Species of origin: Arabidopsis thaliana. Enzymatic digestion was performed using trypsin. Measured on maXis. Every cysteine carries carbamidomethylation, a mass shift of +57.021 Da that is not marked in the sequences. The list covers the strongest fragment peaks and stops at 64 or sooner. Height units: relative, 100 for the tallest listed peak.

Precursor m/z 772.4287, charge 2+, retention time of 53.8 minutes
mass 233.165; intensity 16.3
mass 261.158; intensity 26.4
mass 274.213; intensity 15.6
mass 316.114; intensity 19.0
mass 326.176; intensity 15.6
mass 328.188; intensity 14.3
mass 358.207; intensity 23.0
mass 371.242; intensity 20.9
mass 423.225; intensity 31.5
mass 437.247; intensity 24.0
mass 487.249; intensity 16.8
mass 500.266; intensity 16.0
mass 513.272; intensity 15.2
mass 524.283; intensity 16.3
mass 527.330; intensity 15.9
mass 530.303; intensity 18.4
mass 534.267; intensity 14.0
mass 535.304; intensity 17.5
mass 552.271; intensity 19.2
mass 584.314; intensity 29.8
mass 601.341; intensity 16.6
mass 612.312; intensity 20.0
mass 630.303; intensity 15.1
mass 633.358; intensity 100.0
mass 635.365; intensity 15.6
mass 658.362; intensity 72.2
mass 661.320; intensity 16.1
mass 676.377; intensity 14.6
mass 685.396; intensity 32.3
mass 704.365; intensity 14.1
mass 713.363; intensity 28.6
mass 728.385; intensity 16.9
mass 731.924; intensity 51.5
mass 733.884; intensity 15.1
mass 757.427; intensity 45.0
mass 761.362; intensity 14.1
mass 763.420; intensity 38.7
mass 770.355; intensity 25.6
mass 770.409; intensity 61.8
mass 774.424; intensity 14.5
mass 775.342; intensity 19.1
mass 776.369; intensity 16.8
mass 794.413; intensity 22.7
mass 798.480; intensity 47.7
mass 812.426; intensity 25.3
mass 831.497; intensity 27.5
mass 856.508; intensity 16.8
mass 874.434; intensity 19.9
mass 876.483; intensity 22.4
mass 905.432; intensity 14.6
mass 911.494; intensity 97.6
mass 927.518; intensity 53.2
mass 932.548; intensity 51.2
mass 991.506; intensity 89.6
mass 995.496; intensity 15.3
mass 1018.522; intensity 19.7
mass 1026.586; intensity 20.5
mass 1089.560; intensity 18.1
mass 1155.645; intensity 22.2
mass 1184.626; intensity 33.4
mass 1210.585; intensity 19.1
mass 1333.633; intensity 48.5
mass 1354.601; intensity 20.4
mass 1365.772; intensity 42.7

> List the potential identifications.
FLVDHTVVPLFEK [99%]

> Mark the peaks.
{"a2": 233.165, "b2": 261.158, "int. LVD": 328.188, "y6-NH3(2+)": 358.207, "y3": 423.225, "int. HTVV": 437.247, "y9(2+)": 535.304, "a5": 584.314, "b5": 612.312, "y5": 633.358, "b6": 713.363, "parent-H2O(2+)": 763.420, "b7-H2O": 794.413, "b7": 812.426, "y7": 831.497, "b8": 911.494, "y8": 932.548, "y10": 1184.626}

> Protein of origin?
RNA-binding KH domain-containing protein PEPPER (PEP, Q9SZH4), residues 241 to 253 (not unique: other genes encoding it, 3).